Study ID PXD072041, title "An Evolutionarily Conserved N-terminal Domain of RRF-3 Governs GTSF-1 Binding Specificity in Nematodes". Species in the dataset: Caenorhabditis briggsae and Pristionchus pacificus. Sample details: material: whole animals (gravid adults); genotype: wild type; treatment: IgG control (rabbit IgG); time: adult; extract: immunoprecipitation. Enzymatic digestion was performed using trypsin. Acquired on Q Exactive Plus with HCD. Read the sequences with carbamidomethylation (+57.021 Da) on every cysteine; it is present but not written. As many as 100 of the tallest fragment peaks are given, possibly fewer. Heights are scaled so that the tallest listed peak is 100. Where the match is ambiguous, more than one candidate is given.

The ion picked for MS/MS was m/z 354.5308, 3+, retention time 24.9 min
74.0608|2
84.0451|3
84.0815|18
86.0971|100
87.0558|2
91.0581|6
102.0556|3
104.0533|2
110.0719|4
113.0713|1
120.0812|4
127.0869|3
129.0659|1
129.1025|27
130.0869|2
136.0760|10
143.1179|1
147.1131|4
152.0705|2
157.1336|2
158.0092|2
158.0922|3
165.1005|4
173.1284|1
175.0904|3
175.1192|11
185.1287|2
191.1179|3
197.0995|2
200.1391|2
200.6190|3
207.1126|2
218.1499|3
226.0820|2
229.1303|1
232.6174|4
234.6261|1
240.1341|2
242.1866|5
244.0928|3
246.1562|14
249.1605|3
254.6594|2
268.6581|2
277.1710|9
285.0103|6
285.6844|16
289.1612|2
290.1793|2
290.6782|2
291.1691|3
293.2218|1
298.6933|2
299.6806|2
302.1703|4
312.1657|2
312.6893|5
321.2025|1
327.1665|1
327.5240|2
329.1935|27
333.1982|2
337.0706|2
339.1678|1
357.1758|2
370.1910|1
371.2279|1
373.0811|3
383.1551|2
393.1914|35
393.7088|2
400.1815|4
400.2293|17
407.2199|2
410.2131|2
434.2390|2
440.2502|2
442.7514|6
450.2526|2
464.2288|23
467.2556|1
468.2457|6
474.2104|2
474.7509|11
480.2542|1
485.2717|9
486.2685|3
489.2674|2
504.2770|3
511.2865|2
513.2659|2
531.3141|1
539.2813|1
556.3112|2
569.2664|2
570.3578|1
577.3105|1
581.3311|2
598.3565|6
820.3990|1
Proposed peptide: LKENLAM[Oxidation]AR
P(correct): 0.99
Modifications: oxidation on M7 | Calculated mass: 1060.5699 Da | Bonds covered: 8 of 8 | Observed mass: 1060.571 Da
Assigned peaks: E-H2O immonium 84.0451, K-NH3 immonium 84.0815, L/I immonium 86.0971, N immonium 87.0558, E immonium 102.0556, M immonium 104.0533, internal-LA-CO 157.1336, y1-NH3 158.0922, y3-CH4SO++ 165.1005, y1 175.1192, internal-LA 185.1287, y3++ 197.0995, y4-CH4SO++ 200.6190, internal-EN-H2O 226.0820, y2-NH3 229.1303, y4++ 232.6174, b4-NH3++ 234.6261, b2 242.1866, internal-EN 244.0928, y2 246.1562, y5++ 289.1612, b5-H2O++ 290.6782, b5-NH3++ 291.1691, b5++ 299.6806, y3-CH4SO 329.1935, parent-CH4SO+++ 333.1982, internal-ENL-H2O 339.1678, internal-ENL 357.1758, b3 371.2279, y3 393.1914, y4-CH4SO 400.2293, y8-CH4SO++ 442.7514, y4 464.2288, b4-NH3 468.2457, y8++ 474.7509, b4 485.2717, a5 570.3578, y5 577.3105, b5-NH3 581.3311, b5 598.3565, y7 820.3990